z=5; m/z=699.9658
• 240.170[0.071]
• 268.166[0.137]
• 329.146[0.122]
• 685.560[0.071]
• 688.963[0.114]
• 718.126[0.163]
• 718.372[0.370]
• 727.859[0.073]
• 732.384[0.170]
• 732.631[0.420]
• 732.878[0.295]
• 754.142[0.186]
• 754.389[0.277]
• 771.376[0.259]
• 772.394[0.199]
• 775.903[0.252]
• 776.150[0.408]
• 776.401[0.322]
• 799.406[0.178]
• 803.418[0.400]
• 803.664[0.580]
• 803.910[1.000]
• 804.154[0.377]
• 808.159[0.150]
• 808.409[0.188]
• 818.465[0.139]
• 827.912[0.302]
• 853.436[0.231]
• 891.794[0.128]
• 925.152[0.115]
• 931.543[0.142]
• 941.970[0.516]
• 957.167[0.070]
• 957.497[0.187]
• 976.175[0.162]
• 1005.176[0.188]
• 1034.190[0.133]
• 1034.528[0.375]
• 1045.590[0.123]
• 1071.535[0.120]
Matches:
  GPIQSSGPTIQDYLNRPRPTWEEVKEQLEK, probability 0.60
Peak identities:
240.170 a3
268.166 b3
827.912 y13-NH3^2
853.436 y20^3
957.167 y23^3
957.497 y23^3+i
976.175 y24^3
1005.176 y25^3
1034.190 y26^3
1034.528 y26^3+i

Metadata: The sample was prepared from Homo sapiens. Conditions of this sample: strain: HEK293T; material: cells. Peptides were produced with trypsin as the protease. Peptide fragmentation: HCD.